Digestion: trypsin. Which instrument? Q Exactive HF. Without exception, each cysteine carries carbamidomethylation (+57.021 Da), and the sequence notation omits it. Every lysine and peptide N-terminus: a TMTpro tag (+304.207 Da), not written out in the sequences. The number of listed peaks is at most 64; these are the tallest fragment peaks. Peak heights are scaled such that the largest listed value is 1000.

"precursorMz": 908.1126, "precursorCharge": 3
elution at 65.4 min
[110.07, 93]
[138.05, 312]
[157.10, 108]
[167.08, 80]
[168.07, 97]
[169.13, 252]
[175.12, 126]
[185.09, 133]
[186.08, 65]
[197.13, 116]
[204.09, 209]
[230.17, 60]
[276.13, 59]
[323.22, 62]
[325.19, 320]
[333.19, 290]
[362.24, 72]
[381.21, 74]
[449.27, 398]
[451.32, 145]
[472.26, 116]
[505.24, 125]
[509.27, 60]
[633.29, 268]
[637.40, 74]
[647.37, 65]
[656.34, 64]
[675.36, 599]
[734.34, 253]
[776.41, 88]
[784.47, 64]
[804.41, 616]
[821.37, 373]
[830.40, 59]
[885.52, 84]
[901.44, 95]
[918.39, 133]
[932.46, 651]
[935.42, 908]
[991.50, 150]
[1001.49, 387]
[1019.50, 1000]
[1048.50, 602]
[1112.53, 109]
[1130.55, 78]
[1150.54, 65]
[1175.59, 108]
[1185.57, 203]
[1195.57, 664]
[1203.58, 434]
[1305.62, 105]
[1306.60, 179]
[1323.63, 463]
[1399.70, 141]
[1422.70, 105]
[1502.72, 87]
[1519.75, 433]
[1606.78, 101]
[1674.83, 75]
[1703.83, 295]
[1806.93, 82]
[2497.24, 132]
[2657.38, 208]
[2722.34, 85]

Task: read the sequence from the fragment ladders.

With m/z 908.1126 and charge 3+, the precursor has a neutral mass of 2721.316 Da.

y ions in order from the C-terminus, measured from water plus a proton (19.018):
y1 175.12: +156.10 = R
y3 333.19: +158.07 = possibly A + S, or G + T (order not shown)
y5 505.24: +172.05 = possibly D + G (order not shown)
y(n) 633.29: +128.05 = possibly Q, or A + G (order not shown)
y(n) 734.34: +101.05 = T
y(n) 821.37: +87.03 = S
y(n) 935.42: +114.05 = N
y(n) 1048.50: +113.08 = L/I
y(n) 1195.57: +147.07 = F
y(n) 1323.63: +128.06 = Q
y(n) 1422.70: +99.07 = V
y(n) 1519.75: +97.05 = P
y(n) 1606.78: +87.03 = S
y(n) 1703.83: +97.05 = P
Taking the last y ion from MH+ leaves 1018.49 = a gap, left open

The b-ion series, read from the N-terminus, with a start of 1.007 (one proton):
b1 362.24: +361.23 = G with the terminal +304.21
b2 449.27: +87.03 = S
b4 675.36: +226.09 = possibly E + P (order not shown)
b5 804.41: +129.05 = E
b6 932.46: +128.05 = Q
b7 1019.50: +87.04 = S
b9 1203.58: +184.08 = possibly P + S (order not shown)
b11 1399.70: +196.12 = possibly P + V (order not shown)
b13 1674.83: +275.13 = possibly F + Q (order not shown)

From these steps alone: GS[gap 226.09]EQSPSPVQFLNST[gap 128.05][gap 172.05][gap 158.07]R. Any L could be I.

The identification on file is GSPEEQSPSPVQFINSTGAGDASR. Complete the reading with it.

PE weighs 226.095, for the gap of 226.09.
GA weighs 128.059, for the gap of 128.05.
GD weighs 172.048, for the gap of 172.05.
AS weighs 158.069, for the gap of 158.07.
Whole peptide: calculated 2721.317 Da, measured 2721.316.

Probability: 0.99
What each peak is: int SP-CO = 157.10, int SP-H2O = 167.08, int PV-CO = 169.13, y(1) = 175.12, int SP = 185.09, int PV = 197.13, int QF = 276.13, int PVQ = 325.19, y(3) = 333.19, b(1) = 362.24, int PSPV = 381.21, b(2) = 449.27, int PVQF = 472.26, y(5) = 505.24, int PSPVQ = 509.27, y(7) = 633.29, a(4) = 647.37, int PSPVQF = 656.34, b(4) = 675.36, y(8) = 734.34, a(5) = 776.41, b(5) = 804.41, y(9) = 821.37, y(10)-NH3 = 918.39, b(6) = 932.46, y(10) = 935.42, a(7) = 991.50, b(7)-H2O = 1001.49, b(7) = 1019.50, y(11) = 1048.50, a(9) = 1175.59, b(9)-H2O = 1185.57, y(12) = 1195.57, b(9) = 1203.58, y(13)-H2O = 1305.62, y(13)-NH3 = 1306.60, y(13) = 1323.63, b(11) = 1399.70, y(14) = 1422.70, y(15)-NH3 = 1502.72, y(15) = 1519.75, y(16) = 1606.78, b(13) = 1674.83, y(17) = 1703.83